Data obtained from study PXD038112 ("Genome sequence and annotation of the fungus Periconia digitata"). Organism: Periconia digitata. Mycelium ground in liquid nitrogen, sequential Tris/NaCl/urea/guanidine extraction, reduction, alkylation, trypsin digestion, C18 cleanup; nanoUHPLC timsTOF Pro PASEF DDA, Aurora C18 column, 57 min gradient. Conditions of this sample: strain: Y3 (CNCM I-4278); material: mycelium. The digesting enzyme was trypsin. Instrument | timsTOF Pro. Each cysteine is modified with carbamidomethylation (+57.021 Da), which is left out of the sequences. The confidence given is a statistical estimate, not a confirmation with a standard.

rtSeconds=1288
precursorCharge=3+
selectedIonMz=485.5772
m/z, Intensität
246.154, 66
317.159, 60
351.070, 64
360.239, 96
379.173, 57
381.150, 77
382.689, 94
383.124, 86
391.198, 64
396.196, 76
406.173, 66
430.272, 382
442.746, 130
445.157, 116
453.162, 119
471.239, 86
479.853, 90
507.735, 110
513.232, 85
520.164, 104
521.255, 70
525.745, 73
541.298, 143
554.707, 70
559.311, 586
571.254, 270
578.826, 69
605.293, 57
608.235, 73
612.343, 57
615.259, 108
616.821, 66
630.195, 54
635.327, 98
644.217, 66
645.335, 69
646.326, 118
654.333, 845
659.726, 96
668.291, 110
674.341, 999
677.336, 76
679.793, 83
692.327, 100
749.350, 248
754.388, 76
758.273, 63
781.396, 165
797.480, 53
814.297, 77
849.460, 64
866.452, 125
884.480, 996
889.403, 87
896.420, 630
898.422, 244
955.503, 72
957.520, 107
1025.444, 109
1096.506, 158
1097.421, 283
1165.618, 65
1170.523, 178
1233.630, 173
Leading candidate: FGSAHAPLDEALAR (confident)
Elemental formula: C64H99N19O20
Precursor mass error: -14.8 ppm
Matched intensity: 60%
Bonds covered: 8 of 13
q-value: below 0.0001
Protein: Imidazoleglycerol-phosphate dehydratase (PDIGIT_LOCUS7003, A0A9W4XQN9)
Residues: 125-138
Species: Periconia digitata
Interpreted peaks: y_2 246.154, b_8++ 391.198, y_4 430.272, y_8++ 442.746, b_10++ 513.232, y_5-H2O 541.298, y_5 559.311, b_6 571.254, b_12++ 605.293, y_12-H2O++ 616.821, y_13-H2O++ 645.335, y_13++ 654.333, y_6 674.341, b_8 781.396, y_8-H2O 866.452, y_8 884.480, b_9 896.420, y_9 955.503, b_10 1025.444, b_11 1096.506, y_12-NH3 1233.630